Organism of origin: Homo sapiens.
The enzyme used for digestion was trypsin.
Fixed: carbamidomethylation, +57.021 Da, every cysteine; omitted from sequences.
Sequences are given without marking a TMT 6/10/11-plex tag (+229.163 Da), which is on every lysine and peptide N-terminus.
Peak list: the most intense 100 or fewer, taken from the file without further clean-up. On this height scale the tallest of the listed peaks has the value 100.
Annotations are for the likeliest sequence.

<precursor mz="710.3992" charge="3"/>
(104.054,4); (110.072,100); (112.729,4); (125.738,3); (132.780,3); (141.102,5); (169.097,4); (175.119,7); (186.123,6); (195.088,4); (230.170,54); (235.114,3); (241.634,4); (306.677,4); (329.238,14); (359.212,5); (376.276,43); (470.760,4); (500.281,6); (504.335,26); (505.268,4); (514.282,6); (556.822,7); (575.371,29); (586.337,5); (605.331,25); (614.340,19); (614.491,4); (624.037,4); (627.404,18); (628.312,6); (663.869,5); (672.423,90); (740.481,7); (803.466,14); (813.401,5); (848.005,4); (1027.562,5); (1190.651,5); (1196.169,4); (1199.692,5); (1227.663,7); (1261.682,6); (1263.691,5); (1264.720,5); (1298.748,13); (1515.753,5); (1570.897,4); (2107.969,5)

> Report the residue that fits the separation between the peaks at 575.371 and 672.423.
Peak-to-peak difference 97.052; matches proline (P), residue mass 97.053.

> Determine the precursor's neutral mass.
The expression (m/z − 1.00728) × 3 evaluates to 2128.176 Da.

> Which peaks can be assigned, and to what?
y1 = 376.276, y2 = 504.335, y3 = 575.371, y4 = 672.423, y5 = 803.466, b7^2 = 470.760, b8^2 = 514.282, b10 = 1227.663, b10^2 = 614.340, b11^2 = 663.869, y9-H2O^2 = 586.337, b8-H2O^2 = 505.268, b10-H2O^2 = 605.331, int(PA-CO) = 141.102, int(PA) = 169.097, M immonium = 104.054, intact tag = 230.170

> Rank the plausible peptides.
{"RPASGQNSISVMPAQK": "99%"}

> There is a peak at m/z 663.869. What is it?
The ion observed at m/z 663.869 is b11^2. It represents the first 11 residues (RPASGQNSISV), charge 2+.

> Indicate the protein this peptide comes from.
Serine/threonine-protein kinase Nek1 (NEK1, Q96PY6), residues 292 to 307.

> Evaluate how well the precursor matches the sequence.
-3.3 ppm, based on a calculated m/z of 710.4016.

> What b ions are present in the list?
b7, b8, b10 and b11.